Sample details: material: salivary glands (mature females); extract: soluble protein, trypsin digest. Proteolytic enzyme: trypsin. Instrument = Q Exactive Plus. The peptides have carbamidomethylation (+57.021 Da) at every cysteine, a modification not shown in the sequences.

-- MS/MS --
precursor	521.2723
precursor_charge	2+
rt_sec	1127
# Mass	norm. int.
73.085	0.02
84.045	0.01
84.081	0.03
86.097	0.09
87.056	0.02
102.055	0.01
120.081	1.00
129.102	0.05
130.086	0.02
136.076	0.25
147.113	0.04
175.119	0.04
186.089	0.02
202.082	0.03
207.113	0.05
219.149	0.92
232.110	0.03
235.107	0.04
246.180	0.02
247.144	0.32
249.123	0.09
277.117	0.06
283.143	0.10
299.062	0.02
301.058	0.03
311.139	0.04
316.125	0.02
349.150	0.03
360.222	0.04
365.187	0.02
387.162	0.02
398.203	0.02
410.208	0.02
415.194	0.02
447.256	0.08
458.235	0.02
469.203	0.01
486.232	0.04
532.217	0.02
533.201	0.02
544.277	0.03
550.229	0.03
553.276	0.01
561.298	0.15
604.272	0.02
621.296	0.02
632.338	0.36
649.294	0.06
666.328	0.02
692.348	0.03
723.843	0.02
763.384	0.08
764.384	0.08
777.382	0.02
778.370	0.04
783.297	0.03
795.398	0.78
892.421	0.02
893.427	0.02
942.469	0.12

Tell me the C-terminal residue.
It is lysine (K).

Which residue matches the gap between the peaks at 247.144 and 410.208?
Observed difference: 163.064. Matching residue: tyrosine (Y). Residue mass: 163.063.

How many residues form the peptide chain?
9 residues long.

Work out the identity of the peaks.
147.113 = y1 +K | 246.180 = y2 +V | 360.222 = y3 +N | 447.256 = y4 +S | 561.298 = y5 +N | 632.338 = y6 +A | 795.398 = y7 +Y | 398.203 = y7(2+) | 942.469 = y8 +F | 247.144 = b2 +VF | 410.208 = b3 +Y | 129.102 = y1-18 | 130.086 = y1-17 | 544.277 = y5-17 | 777.382 = y7-18 | 778.370 = y7-17 | 219.149 = a2 | 186.089 = int(AN) | 202.082 = int(NS) | 207.113 = int(YA-28) | 235.107 = int(YA) | 283.143 = int(FY-28) | 311.139 = int(FY) | 316.125 = int(NSN) | 349.150 = int(YAN) | 387.162 = int(ANSN) | 415.194 = int(NSNV) | 84.081 = immonium K-17 | 87.056 = immonium N | 120.081 = immonium F | 136.076 = immonium Y

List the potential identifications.
VFYANSNVK (99%)

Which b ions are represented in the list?
b2 and b3.

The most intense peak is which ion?
The peak at m/z 120.081 is assigned to immonium F, which represents the immonium ion of phenylalanine.